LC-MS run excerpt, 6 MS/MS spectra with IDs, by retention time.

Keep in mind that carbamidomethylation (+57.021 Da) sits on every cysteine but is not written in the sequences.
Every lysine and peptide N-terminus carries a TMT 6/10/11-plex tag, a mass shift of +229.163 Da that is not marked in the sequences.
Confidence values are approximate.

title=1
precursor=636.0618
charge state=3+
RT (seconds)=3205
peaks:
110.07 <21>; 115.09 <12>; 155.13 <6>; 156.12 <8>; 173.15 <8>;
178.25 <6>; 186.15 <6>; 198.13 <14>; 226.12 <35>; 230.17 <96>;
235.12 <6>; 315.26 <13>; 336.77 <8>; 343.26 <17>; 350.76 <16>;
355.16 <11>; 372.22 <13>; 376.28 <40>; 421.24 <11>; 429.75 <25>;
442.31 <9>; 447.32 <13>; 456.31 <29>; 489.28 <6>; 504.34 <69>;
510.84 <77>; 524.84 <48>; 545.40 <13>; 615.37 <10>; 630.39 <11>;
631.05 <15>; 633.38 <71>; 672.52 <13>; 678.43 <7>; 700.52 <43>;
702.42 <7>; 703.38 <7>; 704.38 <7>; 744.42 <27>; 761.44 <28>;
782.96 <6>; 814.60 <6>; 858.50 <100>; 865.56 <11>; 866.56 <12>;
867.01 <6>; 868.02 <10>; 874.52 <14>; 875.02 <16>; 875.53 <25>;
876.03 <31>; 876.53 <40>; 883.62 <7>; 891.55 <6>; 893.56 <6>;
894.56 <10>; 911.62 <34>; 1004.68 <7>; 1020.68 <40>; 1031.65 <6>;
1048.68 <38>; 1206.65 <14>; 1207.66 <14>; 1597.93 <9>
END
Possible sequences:
1. LKPNHPQEGAK (confidence 0.99)
Modifications: only the fixed ones
Matched intensity: 70%
Precursor neutral mass: 1905.164 Da
Marked peaks: 376.28 -> y1, 447.32 -> y2, 504.34 -> y3, 633.38 -> y4, 761.44 -> y5, 858.50 -> y6, 429.75 -> y6^2, 1206.65 -> y9, 343.26 -> b1, 700.52 -> b2, 350.76 -> b2^2, 911.62 -> b4, 456.31 -> b4^2, 1048.68 -> b5, 524.84 -> b5^2, 615.37 -> y4-H2O, 744.42 -> y5-NH3, 372.22 -> y5-H2O^2, 421.24 -> y6-NH3^2, 489.28 -> y7-H2O^2, 1031.65 -> b5-NH3, 315.26 -> a1, 672.52 -> a2, 883.62 -> a4, 1020.68 -> a5, 630.39 -> prec-NH3^3, 198.13 -> int. PQ-CO, 226.12 -> int. PQ, 235.12 -> int. HP, 355.16 -> int. PQE, 110.07 -> imm H, 230.17 -> tag ion, 1207.66 -> y9 M+1

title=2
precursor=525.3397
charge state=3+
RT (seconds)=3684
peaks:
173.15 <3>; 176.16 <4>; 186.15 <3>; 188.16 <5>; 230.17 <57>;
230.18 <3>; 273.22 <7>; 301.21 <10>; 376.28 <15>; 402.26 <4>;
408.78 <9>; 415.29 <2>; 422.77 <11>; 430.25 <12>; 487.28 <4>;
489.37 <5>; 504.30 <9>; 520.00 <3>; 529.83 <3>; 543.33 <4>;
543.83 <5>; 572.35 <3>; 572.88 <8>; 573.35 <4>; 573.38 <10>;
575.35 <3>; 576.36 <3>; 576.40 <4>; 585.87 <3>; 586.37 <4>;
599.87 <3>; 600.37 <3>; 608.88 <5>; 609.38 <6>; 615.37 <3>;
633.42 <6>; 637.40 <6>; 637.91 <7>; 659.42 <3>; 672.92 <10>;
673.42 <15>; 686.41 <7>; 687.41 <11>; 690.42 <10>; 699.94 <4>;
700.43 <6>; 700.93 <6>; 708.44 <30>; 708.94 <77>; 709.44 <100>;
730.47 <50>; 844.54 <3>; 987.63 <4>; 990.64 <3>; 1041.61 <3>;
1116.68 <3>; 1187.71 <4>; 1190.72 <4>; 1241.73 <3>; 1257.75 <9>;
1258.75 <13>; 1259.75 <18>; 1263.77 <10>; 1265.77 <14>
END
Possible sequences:
1. AEGKPGSLK (confidence 0.99)
Modifications: only the fixed ones
Matched intensity: 34%
Precursor neutral mass: 1572.997 Da
Marked peaks: 376.28 -> y1, 489.37 -> y2, 576.40 -> y3, 633.42 -> y4, 730.47 -> y5, 572.88 -> y7^2, 637.40 -> y8^2, 301.21 -> b1, 430.25 -> b2, 487.28 -> b3, 844.54 -> b4, 422.77 -> b4^2, 543.33 -> b7^2, 599.87 -> b8^2, 273.22 -> a1, 402.26 -> a2, 230.17 -> tag ion, 543.83 -> b7^2 M+1, 573.38 -> y7^2 M+1, 600.37 -> b8^2 M+1, 637.91 -> y8^2 M+1

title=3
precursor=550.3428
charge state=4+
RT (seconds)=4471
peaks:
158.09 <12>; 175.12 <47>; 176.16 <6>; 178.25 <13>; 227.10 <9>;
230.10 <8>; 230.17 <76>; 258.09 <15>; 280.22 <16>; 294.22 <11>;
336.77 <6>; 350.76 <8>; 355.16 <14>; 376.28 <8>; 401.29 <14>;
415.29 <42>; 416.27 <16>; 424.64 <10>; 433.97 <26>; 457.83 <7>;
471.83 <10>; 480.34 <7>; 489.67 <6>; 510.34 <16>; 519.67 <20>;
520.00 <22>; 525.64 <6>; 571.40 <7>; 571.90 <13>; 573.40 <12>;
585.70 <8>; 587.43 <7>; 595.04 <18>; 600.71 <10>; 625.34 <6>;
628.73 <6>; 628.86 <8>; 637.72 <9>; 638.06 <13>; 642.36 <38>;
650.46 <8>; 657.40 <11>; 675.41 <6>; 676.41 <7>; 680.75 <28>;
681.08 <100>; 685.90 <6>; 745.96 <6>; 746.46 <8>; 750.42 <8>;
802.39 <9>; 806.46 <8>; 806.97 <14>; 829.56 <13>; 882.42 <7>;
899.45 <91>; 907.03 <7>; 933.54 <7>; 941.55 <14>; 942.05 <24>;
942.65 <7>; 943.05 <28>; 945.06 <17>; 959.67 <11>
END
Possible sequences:
1. KIEIKPCPEQLR (confidence 0.99)
Modifications: only the fixed ones
Matched intensity: 56%
Precursor neutral mass: 2197.342 Da
Marked peaks: 175.12 -> y1, 416.27 -> y3, 642.36 -> y5, 802.39 -> y6, 899.45 -> y7, 628.86 -> y8^2, 806.46 -> y11^2, 587.43 -> b1, 294.22 -> b1^2, 350.76 -> b2^2, 829.56 -> b3, 415.29 -> b3^2, 942.65 -> b4, 471.83 -> b4^2, 650.46 -> b5^2, 433.97 -> b5^3, 519.67 -> b7^3, 595.04 -> b9^3, 637.72 -> b10^3, 158.09 -> y1-NH3, 625.34 -> y5-NH3, 882.42 -> y7-NH3, 227.10 -> int. PE, 230.10 -> int. PC-CO, 258.09 -> int. PC, 355.16 -> int. PEQ, 230.17 -> tag ion, 520.00 -> b7^3 M+1, 638.06 -> b10^3 M+1, 806.97 -> y11^2 M+1

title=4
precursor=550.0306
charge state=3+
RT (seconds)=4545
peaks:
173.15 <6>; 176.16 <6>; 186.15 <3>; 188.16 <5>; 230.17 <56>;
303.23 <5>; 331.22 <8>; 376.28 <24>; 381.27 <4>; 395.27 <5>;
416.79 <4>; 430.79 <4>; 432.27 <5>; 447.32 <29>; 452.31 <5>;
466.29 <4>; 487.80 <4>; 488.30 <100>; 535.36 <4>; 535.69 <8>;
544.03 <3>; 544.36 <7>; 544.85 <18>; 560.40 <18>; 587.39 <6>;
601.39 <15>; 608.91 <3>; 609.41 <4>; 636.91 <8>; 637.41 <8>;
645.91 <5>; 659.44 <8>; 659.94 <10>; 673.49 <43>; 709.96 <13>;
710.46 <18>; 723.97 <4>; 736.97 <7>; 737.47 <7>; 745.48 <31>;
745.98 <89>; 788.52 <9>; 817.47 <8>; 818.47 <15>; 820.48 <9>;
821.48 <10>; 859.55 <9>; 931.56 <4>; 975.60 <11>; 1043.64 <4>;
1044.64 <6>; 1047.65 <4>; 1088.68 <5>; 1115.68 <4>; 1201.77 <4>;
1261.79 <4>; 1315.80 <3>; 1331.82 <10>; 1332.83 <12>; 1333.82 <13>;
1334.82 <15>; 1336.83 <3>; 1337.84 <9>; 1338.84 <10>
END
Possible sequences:
1. TTKADLLAK (confidence 0.99)
Modifications: only the fixed ones
Matched intensity: 52%
Precursor neutral mass: 1647.070 Da
Marked peaks: 376.28 -> y1, 447.32 -> y2, 560.40 -> y3, 673.49 -> y4, 788.52 -> y5, 859.55 -> y6, 608.91 -> y7^2, 659.44 -> y8^2, 331.22 -> b1, 432.27 -> b2, 395.27 -> b3^2, 430.79 -> b4^2, 975.60 -> b5, 488.30 -> b5^2, 1088.68 -> b6, 544.85 -> b6^2, 1201.77 -> b7, 601.39 -> b7^2, 636.91 -> b8^2, 303.23 -> a1, 544.03 -> prec-H2O^3, 230.17 -> tag ion, 609.41 -> y7^2 M+1, 637.41 -> b8^2 M+1, 659.94 -> y8^2 M+1

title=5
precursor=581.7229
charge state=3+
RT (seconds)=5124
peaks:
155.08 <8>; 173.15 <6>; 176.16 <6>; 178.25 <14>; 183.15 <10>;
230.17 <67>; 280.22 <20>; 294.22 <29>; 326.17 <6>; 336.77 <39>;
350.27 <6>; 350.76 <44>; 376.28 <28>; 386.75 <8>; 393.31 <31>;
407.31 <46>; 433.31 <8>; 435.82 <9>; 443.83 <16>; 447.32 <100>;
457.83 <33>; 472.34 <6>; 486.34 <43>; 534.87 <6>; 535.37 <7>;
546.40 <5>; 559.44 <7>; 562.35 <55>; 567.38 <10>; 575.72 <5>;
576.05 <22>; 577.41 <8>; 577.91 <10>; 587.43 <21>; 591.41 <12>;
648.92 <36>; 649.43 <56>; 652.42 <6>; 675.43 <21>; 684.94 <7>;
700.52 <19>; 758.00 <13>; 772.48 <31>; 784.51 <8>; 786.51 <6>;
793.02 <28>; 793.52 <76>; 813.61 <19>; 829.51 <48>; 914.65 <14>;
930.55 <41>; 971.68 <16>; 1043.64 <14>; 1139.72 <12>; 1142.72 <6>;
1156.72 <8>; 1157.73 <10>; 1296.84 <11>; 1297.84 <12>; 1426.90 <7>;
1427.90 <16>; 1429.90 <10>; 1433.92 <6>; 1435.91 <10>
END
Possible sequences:
1. KLLTGPLDAK (confidence 0.99)
Modifications: only the fixed ones
Matched intensity: 68%
Precursor neutral mass: 1742.147 Da
Marked peaks: 376.28 -> y1, 447.32 -> y2, 562.35 -> y3, 675.43 -> y4, 772.48 -> y5, 386.75 -> y5^2, 829.51 -> y6, 930.55 -> y7, 1043.64 -> y8, 1156.72 -> y9, 587.43 -> b1, 294.22 -> b1^2, 700.52 -> b2, 350.76 -> b2^2, 813.61 -> b3, 407.31 -> b3^2, 914.65 -> b4, 457.83 -> b4^2, 971.68 -> b5, 486.34 -> b5^2, 534.87 -> b6^2, 591.41 -> b7^2, 1296.84 -> b8, 648.92 -> b8^2, 559.44 -> a1, 575.72 -> prec-H2O^3, 576.05 -> prec-NH3^3, 155.08 -> int. GP, 326.17 -> int. PLD, 230.17 -> tag ion, 535.37 -> b6^2 M+1, 649.43 -> b8^2 M+1, 1157.73 -> y9 M+1, 1297.84 -> b8 M+1

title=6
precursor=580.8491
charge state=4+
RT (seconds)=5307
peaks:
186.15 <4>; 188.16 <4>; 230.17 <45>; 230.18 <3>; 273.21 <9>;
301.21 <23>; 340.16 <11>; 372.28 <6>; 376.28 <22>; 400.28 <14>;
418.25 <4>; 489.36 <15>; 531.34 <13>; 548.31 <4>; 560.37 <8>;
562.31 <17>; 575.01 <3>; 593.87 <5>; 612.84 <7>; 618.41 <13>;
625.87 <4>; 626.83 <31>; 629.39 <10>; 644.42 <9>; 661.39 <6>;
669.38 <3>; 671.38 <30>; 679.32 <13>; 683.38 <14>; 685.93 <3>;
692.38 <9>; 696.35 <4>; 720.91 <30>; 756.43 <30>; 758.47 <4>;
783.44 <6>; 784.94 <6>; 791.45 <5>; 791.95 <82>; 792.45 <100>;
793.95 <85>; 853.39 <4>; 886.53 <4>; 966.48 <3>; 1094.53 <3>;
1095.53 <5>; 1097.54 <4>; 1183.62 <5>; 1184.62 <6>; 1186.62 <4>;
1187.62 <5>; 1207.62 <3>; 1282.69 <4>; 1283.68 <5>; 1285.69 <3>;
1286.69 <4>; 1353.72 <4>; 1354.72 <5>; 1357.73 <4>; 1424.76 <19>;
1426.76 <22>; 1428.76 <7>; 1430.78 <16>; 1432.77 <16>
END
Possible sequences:
1. STLLNQLAGM[+15.9949]EKPSK (confidence 0.90)
Modifications: oxidation on M10
Matched intensity: 16%
Precursor neutral mass: 2319.367 Da
Marked peaks: 376.28 -> y1, 560.37 -> y3, 625.87 -> y7^2, 661.39 -> y8^2, 418.25 -> b2, 531.34 -> b3, 644.42 -> b4, 758.47 -> b5, 886.53 -> b6, 593.87 -> y7-CH4SO^2, 629.39 -> y8-CH4SO^2, 230.17 -> tag ion

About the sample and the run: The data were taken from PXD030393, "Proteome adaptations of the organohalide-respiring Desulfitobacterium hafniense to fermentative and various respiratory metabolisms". The sample is from Desulfitobacterium hafniense DCB-2. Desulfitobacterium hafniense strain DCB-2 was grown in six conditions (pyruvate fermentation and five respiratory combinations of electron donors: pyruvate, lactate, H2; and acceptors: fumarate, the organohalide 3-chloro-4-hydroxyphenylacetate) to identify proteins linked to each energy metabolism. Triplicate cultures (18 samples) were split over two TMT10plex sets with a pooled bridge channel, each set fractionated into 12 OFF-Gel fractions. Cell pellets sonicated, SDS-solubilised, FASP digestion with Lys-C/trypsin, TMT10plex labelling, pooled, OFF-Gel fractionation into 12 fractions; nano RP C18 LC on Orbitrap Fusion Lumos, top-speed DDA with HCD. Sample conditions: strain: DCB-2; material: cells; extract: OFF-Gel peptide fraction; fraction: 11. The enzyme used for digestion was trypsin. The fragmentation method was HCD, and the measurements were made on Orbitrap Fusion Lumos.